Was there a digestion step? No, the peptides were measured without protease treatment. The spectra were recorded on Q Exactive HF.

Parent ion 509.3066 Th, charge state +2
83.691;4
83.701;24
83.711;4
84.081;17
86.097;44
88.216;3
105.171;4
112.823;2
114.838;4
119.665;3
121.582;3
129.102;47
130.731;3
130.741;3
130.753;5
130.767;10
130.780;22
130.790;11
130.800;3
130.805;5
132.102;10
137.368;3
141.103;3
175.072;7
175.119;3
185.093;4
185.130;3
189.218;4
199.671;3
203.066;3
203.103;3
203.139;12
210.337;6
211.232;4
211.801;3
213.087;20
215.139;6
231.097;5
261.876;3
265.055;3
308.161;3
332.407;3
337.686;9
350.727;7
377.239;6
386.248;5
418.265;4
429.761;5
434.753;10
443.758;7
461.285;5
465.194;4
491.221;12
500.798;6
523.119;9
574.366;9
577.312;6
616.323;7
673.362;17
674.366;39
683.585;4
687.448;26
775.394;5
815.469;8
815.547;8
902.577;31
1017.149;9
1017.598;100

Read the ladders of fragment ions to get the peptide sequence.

The neutral mass of the precursor (m/z 509.3066, 2+) is 1016.599 Da.

For the y series, read from the C-terminus and start from water plus a proton (19.018):
y1 132.102: +113.084 = L/I
y2 203.139: +71.037 = A
y4 418.265: +215.126 = a gap, perhaps K + S
y5 574.366: +156.101 = R
y6 687.448: +113.082 = L/I
y7 815.547: +128.099 = K
y8 902.577: +87.030 = S
From the last y ion to the whole peptide (MH+): 115.03 = D

b ladder (N-terminus first), start = proton (1.007):
b2 203.066: +202.059 = a gap, perhaps A + M, or C + V, or D + S
b 815.469: +612.403 = an unresolved gap
Gap between the last b ion and the whole peptide (MH+, less water): 184.13 = a gap, perhaps A + L/I

The steps fix DSKLR<gap 215.126>AL, where a mass stands for residues that they leave open. Any L could be I.

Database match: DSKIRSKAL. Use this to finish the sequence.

The gap of 215.126 is SK, calculated 215.127.
The peptide's calculated mass is 1016.598 Da.

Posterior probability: 99%
Fragment matches: 84.08 -> imm. K-NH3 | 86.10 -> imm. L/I | 132.10 -> y1 | 175.07 -> a2 | 185.13 -> y2-H2O | 203.07 -> b2 | 203.14 -> y2 | 418.27 -> y4 | 434.75 -> b8-H2O++ | 443.76 -> b8++ | 574.37 -> y5 | 687.45 -> y6 | 815.47 -> b7 | 815.55 -> y7 | 902.58 -> y8 | 1017.60 -> precursor